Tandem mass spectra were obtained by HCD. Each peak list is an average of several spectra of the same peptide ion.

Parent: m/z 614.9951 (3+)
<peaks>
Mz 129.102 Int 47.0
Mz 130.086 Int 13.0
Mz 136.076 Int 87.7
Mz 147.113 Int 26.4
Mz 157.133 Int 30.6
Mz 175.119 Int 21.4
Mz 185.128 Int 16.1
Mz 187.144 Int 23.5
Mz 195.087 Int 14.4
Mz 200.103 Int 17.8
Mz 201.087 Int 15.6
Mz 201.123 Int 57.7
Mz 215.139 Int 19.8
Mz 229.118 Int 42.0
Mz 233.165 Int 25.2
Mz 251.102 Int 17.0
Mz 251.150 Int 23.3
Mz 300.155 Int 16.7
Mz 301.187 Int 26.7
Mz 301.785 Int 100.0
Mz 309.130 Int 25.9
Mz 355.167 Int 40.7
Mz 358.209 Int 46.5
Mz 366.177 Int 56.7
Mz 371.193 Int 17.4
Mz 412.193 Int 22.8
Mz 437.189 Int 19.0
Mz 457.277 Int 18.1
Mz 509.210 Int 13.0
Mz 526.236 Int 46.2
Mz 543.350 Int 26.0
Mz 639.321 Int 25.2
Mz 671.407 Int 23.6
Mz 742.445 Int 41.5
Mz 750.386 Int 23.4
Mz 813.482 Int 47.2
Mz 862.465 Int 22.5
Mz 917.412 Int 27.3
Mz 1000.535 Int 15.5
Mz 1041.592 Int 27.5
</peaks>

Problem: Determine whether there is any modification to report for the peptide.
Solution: No, none.

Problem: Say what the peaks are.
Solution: 412.19 [y4], 526.24 [y5], 639.32 [y6], 917.41 [y8], 543.35 [b5], 671.41 [b6], 742.45 [b7], 813.48 [b8], 1041.59 [b10], 200.10 [y2-H2O], 201.09 [y2-NH3], 509.21 [y5-NH3], 300.16 [internal AID], 309.13 [internal NGH], 371.19 [internal AAID], 437.19 [internal NGHQ], 136.08 [imm Y]

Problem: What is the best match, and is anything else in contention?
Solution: KITTVQAAIDYINGHQA, 0.99

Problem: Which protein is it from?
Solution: Acyl carrier protein (acpP, P0A6A8), residues 62 to 78.

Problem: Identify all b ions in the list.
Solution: b5, b6, b7, b8 and b10.

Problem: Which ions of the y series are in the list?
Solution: y4, y5, y6 and y8.

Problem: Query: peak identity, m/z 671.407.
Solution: At m/z 671.407: b6, corresponding to the first 6 residues (KITTVQ), charge 1+.